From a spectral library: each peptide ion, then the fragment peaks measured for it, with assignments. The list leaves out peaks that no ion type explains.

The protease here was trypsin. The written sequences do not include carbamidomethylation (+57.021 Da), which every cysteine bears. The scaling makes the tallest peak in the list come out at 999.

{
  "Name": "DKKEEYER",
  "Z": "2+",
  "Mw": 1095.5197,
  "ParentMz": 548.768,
  "peakList": [[84.081,672,"K-NH3 immonium"],[175.119,324,"y1+"],[226.118,466,"b2-H2O+"],[227.102,113,"b2-NH3+"],[244.128,258,"b2+"],[427.205,281,"y6++"],[467.224,289,"y3+"],[482.742,227,"y7-NH3++"],[491.253,483,"y7++"],[539.762,199,"parent-H2O++"],[540.257,204,"parent-NH3++"],[596.267,260,"y4+"],[725.309,871,"y5+"],[853.405,999,"y6+"]]
}
Conf.: 99%

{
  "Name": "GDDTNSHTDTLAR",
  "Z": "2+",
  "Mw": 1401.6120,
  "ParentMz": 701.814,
  "peakList": [[110.071,118,"H immonium"],[173.055,152,"b2+"],[175.118,671,"y1+"],[216.098,182,"int TN"],[246.156,330,"y2+"],[288.083,125,"b3+"],[371.120,141,"b4-H2O+"],[389.128,147,"b4+"],[398.210,154,"y7-H2O++"],[407.213,181,"y7++"],[441.726,131,"y8-H2O++"],[450.730,117,"y8++"],[460.288,708,"y4+"],[498.750,88,"y9-H2O++"],[507.749,187,"y9++"],[549.272,146,"y10-H2O++"],[558.278,318,"y10++"],[575.313,461,"y5+"],[615.789,520,"y11++"],[676.362,999,"y6+"],[692.811,866,"parent-H2O++"],[693.302,713,"parent-NH3++"],[709.246,120,"b7-H2O+"],[813.420,774,"y7+"],[900.453,716,"y8+"],[1014.492,386,"y9+"]]
}
Conf.: 99%

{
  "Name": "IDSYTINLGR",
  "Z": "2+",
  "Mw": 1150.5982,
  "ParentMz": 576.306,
  "peakList": [[86.096,999,"L/I immonium"],[87.055,34,"N immonium"],[136.076,97,"Y immonium"],[175.119,36,"y1+"],[201.123,113,"a2+"],[229.118,155,"b2+"],[232.140,24,"y2+"],[298.139,32,"b3-H2O+"],[316.151,43,"b3+"],[345.224,14,"y3+"],[459.268,79,"y4+"],[572.350,82,"y5+"],[673.398,191,"y6+"],[836.457,43,"y7+"],[905.482,12,"y8-H2O+"],[923.494,156,"y8+"],[1038.519,66,"y9+"]]
}
Conf.: 99%